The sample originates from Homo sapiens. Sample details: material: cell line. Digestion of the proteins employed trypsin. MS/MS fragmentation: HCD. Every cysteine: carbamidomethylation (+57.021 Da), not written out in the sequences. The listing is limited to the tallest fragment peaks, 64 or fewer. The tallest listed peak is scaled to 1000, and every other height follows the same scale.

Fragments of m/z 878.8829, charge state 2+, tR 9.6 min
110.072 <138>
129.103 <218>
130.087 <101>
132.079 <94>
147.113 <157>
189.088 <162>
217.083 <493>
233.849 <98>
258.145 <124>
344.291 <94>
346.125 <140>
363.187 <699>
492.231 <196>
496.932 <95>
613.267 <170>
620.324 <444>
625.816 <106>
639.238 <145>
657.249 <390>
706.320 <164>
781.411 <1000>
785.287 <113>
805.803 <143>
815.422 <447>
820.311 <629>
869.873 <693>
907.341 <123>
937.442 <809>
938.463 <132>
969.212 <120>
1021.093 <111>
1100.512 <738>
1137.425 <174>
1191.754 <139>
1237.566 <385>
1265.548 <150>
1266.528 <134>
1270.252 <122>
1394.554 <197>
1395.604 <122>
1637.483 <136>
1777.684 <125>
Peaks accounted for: 110.072: H immonium; 129.103: y1-H2O; 130.087: y1-NH3; 147.113: y1; 189.088: a2; 217.083: b2; 258.145: y2-H2O; 346.125: b3; 363.187: y3; 492.231: y4; 620.324: y5; 639.238: b6-H2O; 657.249: b6; 706.320: y12(2+); 820.311: b7; 869.873: precursor-H2O(2+); 907.341: b8; 937.442: y8; 1100.512: y9; 1137.425: b10; 1237.566: y10; 1394.554: b12
Best match: SEESSHYSTEKESEK
Confidence: 99%
Modifications: none | Formula: C71H109N19O33 | Calculated mass: 1755.7435 Da | Matched intensity: 67% | Organism: Homo sapiens